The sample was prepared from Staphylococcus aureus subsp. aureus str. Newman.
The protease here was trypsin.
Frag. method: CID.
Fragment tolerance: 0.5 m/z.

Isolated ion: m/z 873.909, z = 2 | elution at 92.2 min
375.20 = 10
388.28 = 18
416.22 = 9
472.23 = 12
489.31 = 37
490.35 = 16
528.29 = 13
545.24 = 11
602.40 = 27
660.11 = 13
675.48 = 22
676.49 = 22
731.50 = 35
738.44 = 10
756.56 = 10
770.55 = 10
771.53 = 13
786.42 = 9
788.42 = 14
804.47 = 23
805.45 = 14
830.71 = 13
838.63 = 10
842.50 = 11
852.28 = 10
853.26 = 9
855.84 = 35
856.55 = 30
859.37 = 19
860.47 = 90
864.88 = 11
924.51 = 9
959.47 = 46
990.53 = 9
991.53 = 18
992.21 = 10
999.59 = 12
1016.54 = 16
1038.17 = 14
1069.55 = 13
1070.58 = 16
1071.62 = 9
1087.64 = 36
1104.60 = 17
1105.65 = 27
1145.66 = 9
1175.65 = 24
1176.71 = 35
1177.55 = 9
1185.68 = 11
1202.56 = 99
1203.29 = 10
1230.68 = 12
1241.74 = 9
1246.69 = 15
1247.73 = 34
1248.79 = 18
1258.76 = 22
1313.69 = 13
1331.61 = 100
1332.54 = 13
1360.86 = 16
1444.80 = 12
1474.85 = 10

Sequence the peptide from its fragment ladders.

For the precursor at m/z 873.909 in charge state 2+, the neutral mass is 1745.803 Da.

Series: y; read from: C-terminus; start: water plus a proton (19.018):
y? 375.20: +356.18 = residues left unassigned
y? 489.31: +114.11 = N
y? 602.40: +113.09 = L/I
y? 731.50: +129.10 = E
y? 860.47: +128.97 = E
y? 959.47: +99.00 = V
y? 1087.64: +128.17 = K/Q
y? 1202.56: +114.92 = D
y? 1331.61: +129.05 = E
y? 1444.80: +113.19 = L/I
Subtracting the last y ion from MH+: 302.01 = residues left unassigned

b series, N-terminal end first, starting from the mass of a proton (1.007):
b? 416.22: +415.21 = residues left unassigned
b? 545.24: +129.02 = E
b? 660.11: +114.87 = D
b? 788.42: +128.31 = K/Q
b? 1016.54: +228.12 = possibly D + L/I, or E + V, or M + P, or N + N
b? 1145.66: +129.12 = E
b? 1258.76: +113.10 = L/I

Together the steps give <302.01>LED(K/Q)VEELN<356.18>, with each open stretch written as its mass. Leu and Ile weigh the same, so both are written L.

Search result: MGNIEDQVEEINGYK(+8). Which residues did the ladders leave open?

302.01: MGN, 302.105 by calculation
356.18: GYK(+8), 356.194 by calculation
The peptide's calculated mass is 1745.802 Da.

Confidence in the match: very strong, 99%
Fragment matches: [(1331.61, "y11"), (1202.56, "y10"), (860.47, "y7"), (959.47, "y8"), (489.31, "y4"), (1087.64, "y9"), (731.50, "y6"), (602.40, "y5"), (1258.76, "b11"), (388.28, "a4"), (1016.54, "b9"), (490.35, "y4+i"), (1070.58, "y9-NH3"), (788.42, "b7"), (1332.54, "y11+i"), (1069.55, "y9-H2O"), (1313.69, "y11-H2O"), (660.11, "b6"), (528.29, "b5-NH3"), (1444.80, "y12"), (472.23, "y4-NH3"), (842.50, "y7-H2O"), (545.24, "b5"), (864.88, "p-H2O^2"), (1185.68, "y10-NH3"), (375.20, "y3"), (416.22, "b4"), (1145.66, "b10"), (1071.62, "y9-NH3+i")]